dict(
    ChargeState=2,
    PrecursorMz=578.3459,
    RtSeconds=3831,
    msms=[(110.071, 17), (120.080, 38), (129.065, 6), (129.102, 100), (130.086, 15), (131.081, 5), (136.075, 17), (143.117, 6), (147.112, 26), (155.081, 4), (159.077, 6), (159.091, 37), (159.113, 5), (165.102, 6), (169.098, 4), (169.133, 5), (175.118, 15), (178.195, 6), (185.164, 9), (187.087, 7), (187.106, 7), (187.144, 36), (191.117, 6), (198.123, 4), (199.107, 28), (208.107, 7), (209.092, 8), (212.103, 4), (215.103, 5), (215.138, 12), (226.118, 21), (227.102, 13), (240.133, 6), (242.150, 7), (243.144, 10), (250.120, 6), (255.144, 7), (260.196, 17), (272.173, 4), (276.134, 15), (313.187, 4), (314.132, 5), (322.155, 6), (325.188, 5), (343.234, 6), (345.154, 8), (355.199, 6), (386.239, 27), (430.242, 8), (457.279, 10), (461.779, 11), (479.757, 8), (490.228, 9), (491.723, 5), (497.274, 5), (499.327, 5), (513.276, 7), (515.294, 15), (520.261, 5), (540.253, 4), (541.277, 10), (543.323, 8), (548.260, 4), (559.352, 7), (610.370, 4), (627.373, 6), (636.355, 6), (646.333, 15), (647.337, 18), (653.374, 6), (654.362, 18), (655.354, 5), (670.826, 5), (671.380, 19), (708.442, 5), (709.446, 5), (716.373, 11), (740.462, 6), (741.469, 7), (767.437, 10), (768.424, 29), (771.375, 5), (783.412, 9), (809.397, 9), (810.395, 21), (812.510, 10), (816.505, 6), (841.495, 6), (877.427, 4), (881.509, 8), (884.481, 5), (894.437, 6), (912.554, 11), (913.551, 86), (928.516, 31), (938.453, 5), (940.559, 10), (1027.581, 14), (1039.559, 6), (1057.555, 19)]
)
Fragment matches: 129.102 (y1-H2O); 130.086 (y1-NH3); 147.112 (y1); 159.091 (immonium W); 226.118 (b2-NH3); 243.144 (b2); 260.196 (y2); 355.199 (internal PGSL); 457.279 (y8 2+); 541.277 (internal PGSLW); 559.352 (y4); 654.362 (internal PGSLWI); 741.469 (y6-H2O); 783.412 (b7); 816.505 (y7); 913.551 (y8); 1027.581 (y9)
What it could be:
  KNPGSLWILK, 99%
Elemental formula: C55H90N14O13
Error: -3.4 ppm
Explained intensity: 33%
Cleavages seen: 7 of 9
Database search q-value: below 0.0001
From protein: Sideroflexin-4 (SFXN4, Q6P4A7)
Location: 279-288
Protein's organism: Homo sapiens
Observed mass: 1154.677 Da
Order taken from the database: G4-L6

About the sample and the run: Sampled organism(s): Homo sapiens. The sample: material: retinal pigment epithelium, organelle-enriched fraction; clinical group: no AMD (Minnesota Grading System stage 1). Digestion: trypsin. The mass spectrometer was Orbitrap Fusion Lumos.